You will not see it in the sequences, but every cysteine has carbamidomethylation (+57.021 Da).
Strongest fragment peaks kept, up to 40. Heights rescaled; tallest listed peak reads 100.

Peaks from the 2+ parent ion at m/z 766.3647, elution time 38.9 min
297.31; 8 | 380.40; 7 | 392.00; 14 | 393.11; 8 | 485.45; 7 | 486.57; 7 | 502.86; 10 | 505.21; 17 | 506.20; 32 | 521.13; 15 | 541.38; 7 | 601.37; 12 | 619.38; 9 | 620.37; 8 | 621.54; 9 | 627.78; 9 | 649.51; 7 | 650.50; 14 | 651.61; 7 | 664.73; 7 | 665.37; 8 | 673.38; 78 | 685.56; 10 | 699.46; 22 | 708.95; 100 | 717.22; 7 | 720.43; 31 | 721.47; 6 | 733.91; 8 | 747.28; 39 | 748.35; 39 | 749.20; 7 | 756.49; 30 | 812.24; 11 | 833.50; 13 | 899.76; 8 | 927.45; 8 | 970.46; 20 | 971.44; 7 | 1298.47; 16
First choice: DAPMFHIVTNGN[+0.9840]SK, 0.50; or DAPMFHIVTN[+0.9840]GNSK, 0.40
The site of the modification is ambiguous.
Interpreted peaks (top candidate):
- y13^2, 708.95
- y12^2, 673.38
- y7, 720.43
- b6, 699.46
- y9, 970.46
- b12, 1298.47
- y8, 833.50
- b7, 812.24
- y6, 621.54
- y9 iso1, 971.44
- y7 iso1, 721.47

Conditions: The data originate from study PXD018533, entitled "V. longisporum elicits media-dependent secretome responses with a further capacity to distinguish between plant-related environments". The sample originates from Verticillium longisporum. Recorded for this sample: strain: Vl43; material: culture supernatant (exoproteome); medium: simulated xylem medium; time: 4 days in test medium after 4 days pre-culture. Digest: trypsin. Recorded with CID fragmentation (instrument: LTQ Orbitrap Velos). Expect fragment mass errors of up to 0.5 m/z.